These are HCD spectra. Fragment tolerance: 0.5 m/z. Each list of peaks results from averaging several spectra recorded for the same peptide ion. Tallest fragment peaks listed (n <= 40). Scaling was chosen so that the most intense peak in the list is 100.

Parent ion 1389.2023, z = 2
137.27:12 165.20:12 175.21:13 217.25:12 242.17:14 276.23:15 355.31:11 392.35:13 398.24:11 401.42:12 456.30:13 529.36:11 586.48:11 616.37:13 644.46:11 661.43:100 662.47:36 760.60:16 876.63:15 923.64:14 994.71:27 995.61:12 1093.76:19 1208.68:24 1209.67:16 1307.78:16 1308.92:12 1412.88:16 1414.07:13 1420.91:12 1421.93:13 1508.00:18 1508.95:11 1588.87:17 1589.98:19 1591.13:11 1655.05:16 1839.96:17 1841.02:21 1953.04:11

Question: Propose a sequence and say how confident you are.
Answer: FNDGPFFLGQFSLVDVAYVPFIER
Est. probability: 99%
Next best: nothing close

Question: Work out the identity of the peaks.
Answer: 175.21 is y1, 644.46 is y5-NH3, 661.43 is y5 or b6-NH3, 760.60 is y6, 923.64 is y7, 994.71 is y8, 995.61 is b9, 1093.76 is y9, 1208.68 is y10, 1209.67 is y10 isotope, 1307.78 is y11, 1308.92 is y11 isotope, 1420.91 is y12, 1421.93 is y12 isotope, 1508.00 is y13, 1508.95 is y13 isotope, 1655.05 is y14, 1839.96 is y16, 1841.02 is y16 isotope, 1953.04 is y17

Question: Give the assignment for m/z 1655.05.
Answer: What appears at m/z 1655.05 is y14, namely the last 14 residues (FSLVDVAYVPFIER), charge 1+.

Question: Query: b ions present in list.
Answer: b9.

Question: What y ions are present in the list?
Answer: y1, y6, y7, y8, y9, y10, y11, y12, y13, y14, y16 and y17.